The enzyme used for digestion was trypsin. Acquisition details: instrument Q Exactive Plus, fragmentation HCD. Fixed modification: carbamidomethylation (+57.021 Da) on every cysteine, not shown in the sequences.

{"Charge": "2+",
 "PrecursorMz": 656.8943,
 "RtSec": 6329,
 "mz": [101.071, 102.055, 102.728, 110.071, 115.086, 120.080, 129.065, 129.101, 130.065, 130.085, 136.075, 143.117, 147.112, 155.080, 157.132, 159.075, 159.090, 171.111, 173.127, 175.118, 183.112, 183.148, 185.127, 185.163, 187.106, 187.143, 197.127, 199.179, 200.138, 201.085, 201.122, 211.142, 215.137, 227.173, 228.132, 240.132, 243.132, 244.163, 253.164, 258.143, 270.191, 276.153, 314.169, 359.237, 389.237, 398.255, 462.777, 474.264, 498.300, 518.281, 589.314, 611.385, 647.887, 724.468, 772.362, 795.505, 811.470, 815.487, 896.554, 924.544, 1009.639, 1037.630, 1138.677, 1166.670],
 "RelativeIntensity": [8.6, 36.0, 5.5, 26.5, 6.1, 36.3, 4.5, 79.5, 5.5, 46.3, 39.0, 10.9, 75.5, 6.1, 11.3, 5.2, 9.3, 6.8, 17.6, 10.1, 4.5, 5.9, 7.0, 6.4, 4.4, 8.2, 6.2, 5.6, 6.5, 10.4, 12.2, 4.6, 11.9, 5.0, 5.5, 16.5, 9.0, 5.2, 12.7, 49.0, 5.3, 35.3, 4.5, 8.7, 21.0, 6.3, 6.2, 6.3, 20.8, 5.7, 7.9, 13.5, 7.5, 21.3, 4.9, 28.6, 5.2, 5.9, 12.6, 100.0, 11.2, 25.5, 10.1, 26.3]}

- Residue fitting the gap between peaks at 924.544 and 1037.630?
  The gap is 113.086, which matches leucine or isoleucine (L/I), residue mass 113.084.

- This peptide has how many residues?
  The peptide has 11 residues.

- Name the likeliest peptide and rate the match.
  1) LRLDILAEIEK: 0.99

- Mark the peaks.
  {"y1": 147.112, "y2": 276.153, "y3": 389.237, "y4": 518.281, "y5": 589.314, "y7": 815.487, "b2": 270.191, "b4": 498.300, "b5": 611.385, "b6": 724.468, "b7": 795.505, "b7^2": 398.255, "b8": 924.544, "b8^2": 462.777, "b9": 1037.630, "b10": 1166.670, "y1-H2O": 129.101, "y1-NH3": 130.085, "y2-H2O": 258.143, "b2-NH3": 253.164, "a8": 896.554, "a9": 1009.639, "a10": 1138.677, "precursor-H2O^2": 647.887, "LA-CO internal": 157.132, "LA internal": 185.127, "IL-CO internal": 199.179, "AE internal": 201.085, "EI-CO internal": 215.137, "IL internal": 227.173, "EI internal": 243.132, "LAE internal": 314.169, "E immonium": 102.055}